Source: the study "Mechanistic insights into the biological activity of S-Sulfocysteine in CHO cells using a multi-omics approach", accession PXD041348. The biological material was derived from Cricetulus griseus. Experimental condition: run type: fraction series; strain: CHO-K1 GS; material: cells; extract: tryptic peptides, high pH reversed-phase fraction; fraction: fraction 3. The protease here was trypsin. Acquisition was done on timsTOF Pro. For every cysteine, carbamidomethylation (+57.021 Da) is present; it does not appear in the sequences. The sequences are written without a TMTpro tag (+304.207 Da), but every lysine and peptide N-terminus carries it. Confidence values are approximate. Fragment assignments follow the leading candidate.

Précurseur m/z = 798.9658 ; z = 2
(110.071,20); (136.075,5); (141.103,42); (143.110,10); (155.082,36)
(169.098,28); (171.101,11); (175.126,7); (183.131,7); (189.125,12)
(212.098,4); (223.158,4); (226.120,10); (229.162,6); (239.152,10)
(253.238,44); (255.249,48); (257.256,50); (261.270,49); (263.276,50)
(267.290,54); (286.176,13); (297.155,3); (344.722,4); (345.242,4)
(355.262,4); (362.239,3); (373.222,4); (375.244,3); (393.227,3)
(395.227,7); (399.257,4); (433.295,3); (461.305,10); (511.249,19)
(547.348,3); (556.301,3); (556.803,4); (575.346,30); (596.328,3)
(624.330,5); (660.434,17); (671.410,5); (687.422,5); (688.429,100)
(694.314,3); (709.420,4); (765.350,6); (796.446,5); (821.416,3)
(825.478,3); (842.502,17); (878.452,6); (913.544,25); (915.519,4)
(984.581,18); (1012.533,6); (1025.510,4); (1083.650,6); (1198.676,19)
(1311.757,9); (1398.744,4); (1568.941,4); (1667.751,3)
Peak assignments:
ion	m/z
y2	189.125
int PGA	226.120
y3	286.176
int PGAA	297.155
b1	362.239
y4	399.257
b2	461.305
int PGAAVD	511.249
a3	547.348
b3	575.346
a4	660.434
b4-NH3	671.410
b4	688.429
b6-NH3	825.478
b6	842.502
b7	913.544
b8	984.581
b9	1083.650
b10	1198.676
b11	1311.757
Likeliest peptide: GVNLPGAAVDLPAV
How sure: 99%
PTMs: only the fixed ones | Precursor mass error: -2.3 ppm | Intensity explained: 35% | Bond coverage: 11 of 13 | Observed mass: 1595.917 Da | Peptide ends: one end was not made by the enzyme